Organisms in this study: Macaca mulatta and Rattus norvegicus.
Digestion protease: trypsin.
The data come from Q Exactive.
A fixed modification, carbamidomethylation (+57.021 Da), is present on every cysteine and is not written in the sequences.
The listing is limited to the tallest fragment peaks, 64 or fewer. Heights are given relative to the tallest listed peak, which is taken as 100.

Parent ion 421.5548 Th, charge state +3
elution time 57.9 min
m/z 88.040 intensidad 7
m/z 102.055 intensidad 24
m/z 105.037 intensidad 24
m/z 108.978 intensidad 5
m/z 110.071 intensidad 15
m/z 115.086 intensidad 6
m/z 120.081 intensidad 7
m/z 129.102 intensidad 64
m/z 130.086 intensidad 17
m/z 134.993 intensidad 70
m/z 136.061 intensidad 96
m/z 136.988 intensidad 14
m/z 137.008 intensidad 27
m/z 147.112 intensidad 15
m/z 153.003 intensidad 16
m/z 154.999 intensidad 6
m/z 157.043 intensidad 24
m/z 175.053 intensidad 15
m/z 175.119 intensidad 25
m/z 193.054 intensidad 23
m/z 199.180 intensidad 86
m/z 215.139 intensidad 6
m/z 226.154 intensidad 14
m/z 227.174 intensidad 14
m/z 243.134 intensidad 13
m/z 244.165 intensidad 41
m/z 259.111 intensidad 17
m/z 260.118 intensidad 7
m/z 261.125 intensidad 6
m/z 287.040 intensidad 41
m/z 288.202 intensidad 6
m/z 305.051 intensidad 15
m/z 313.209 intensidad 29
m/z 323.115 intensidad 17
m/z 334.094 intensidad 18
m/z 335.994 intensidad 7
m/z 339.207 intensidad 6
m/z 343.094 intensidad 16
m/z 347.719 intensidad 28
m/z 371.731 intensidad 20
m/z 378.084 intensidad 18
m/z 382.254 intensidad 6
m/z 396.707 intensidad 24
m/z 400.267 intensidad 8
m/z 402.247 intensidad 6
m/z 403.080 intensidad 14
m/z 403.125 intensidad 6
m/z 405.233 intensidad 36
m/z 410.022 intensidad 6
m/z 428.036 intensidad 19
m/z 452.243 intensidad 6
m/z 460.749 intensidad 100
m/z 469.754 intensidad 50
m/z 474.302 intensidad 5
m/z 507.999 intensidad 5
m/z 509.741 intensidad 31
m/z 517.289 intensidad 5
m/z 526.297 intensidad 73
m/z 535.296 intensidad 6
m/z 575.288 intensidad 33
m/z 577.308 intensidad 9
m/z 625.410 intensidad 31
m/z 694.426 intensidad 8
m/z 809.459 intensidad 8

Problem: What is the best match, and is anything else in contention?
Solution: LLEDS[+79.9663]PKRPK
Estimated probability: 99%

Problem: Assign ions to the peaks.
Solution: D immonium 88.040, E immonium 102.055, y1-H2O 129.102, y1-NH3 130.086, y1 147.112, a2 199.180, y2-H2O 226.154, b2 227.174, y2 244.165, y5++ 313.209, y6-H3PO4++ 347.719, y3-H2O 382.254, y6++ 396.707, y3 400.267, y7-H3PO4++ 405.233, y8-H3PO4++ 469.754, y8-H2O++ 509.741, y9-H3PO4++ 526.297, y9++ 575.288, y5 625.410, y6-H3PO4 694.426, y7-H3PO4 809.459